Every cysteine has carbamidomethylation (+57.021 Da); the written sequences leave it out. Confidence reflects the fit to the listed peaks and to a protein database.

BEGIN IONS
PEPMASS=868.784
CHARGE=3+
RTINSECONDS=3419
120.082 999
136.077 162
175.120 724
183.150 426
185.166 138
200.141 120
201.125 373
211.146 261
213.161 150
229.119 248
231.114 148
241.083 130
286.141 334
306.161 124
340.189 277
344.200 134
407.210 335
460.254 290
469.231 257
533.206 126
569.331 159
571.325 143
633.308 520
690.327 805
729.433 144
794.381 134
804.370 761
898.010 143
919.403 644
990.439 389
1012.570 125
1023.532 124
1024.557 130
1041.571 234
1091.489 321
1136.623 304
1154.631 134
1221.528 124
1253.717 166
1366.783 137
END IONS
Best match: IGDLGLLEETLVIFTADNGPETMR (prob. 99%)
Theoretical neutral mass: 2603.3153 Da; Share of listed intensity explained: 72%; Bond coverage: 15 of 23; Species: Homo sapiens; Precursor neutral mass: 2603.330 Da; Stretches of unproven order: I1-D3, L4-L6, L7-T10, P20-E21
Assignments: {"immonium F": 120.082, "y1": 175.120, "int LV-CO": 185.166, "int DL-CO": 201.125, "int LV": 213.161, "int DL": 229.119, "b3": 286.141, "y2": 306.161, "y3": 407.210, "b6": 569.331, "y5": 633.308, "y6": 690.327, "y7": 804.370, "y8": 919.403, "y9": 990.439, "b10-H2O": 1023.532, "b10": 1041.571, "y10": 1091.489, "b11-H2O": 1136.623, "b11": 1154.631, "y11-NH3": 1221.528, "b12": 1253.717, "b13": 1366.783}

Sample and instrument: The sample originates from Homo sapiens. Fragmentation: HCD.